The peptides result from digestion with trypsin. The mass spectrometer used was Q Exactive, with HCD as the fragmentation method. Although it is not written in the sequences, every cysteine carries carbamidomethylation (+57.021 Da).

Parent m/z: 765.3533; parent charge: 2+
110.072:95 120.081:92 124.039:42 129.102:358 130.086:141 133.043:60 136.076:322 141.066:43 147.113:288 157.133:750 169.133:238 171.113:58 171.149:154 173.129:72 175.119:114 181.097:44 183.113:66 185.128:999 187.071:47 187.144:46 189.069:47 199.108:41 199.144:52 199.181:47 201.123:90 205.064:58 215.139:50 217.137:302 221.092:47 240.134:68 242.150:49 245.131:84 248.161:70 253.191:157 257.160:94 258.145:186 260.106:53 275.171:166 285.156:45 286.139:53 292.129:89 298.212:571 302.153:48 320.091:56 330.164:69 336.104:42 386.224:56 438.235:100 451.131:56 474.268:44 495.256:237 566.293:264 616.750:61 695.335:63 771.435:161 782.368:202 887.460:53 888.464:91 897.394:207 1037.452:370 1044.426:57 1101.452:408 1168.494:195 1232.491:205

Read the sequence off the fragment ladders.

The uncharged mass of the precursor at m/z 765.3533 (2+) is 1528.692 Da.

y series, read from the C-terminus, beginning at water plus a proton (19.018):
y1 147.113: +128.095 = K
y2 275.171: +128.058 = Q
y3 438.235: +163.064 = Y
y4 495.256: +57.021 = G
y5 566.293: +71.037 = A
y6 695.335: +129.042 = E
y7 782.368: +87.033 = S
y8 897.394: +115.026 = D
y9 1044.426: +147.032 = M(+15.99)
y10 1101.452: +57.026 = G
y11 1232.491: +131.039 = M
Mass difference, last y ion to MH+: 297.21 = a gap of unknown composition

b-ion ladder, read starting at the N-terminus, from a single proton (1.007):
b2 185.128: +184.121 = a gap that may be A + L/I (this step gives no order)
b3 298.212: +113.084 = L/I

Together the steps give [gap 184.121]LMGM[+15.9949]DSEAGYQK, with each open stretch written as its mass. L = Leu or Ile.

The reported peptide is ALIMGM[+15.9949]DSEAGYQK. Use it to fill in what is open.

The gap of 184.121 is AL, calculated 184.121.
Peptide mass: 1528.690 Da (calculated).

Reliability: confident
Matched peaks: 185.128 -> b2, 157.133 -> a2, 298.212 -> b3, 1101.452 -> y10, 1037.452 -> y10-CH4SO, 129.102 -> y1-H2O, 136.076 -> imm Y, 217.137 -> internal-IM-CO, 147.113 -> y1, 566.293 -> y5, 495.256 -> y4, 897.394 -> y8, 1232.491 -> y11, 782.368 -> y7, 1168.494 -> y11-CH4SO, 258.145 -> y2-NH3, 275.171 -> y2, 130.086 -> y1-NH3, 438.235 -> y3, 257.160 -> y2-H2O, 292.129 -> internal-YQ, 245.131 -> internal-IM, 695.335 -> y6, 616.750 -> y11²⁺, 205.064 -> internal-GM[+15.9949], 1044.426 -> y9, 451.131 -> internal-MGM[+15.9949]D, 320.091 -> internal-GM[+15.9949]D, 302.153 -> internal-IMG, 221.092 -> internal-GY, 189.069 -> internal-MG, 336.104 -> internal-MGM[+15.9949]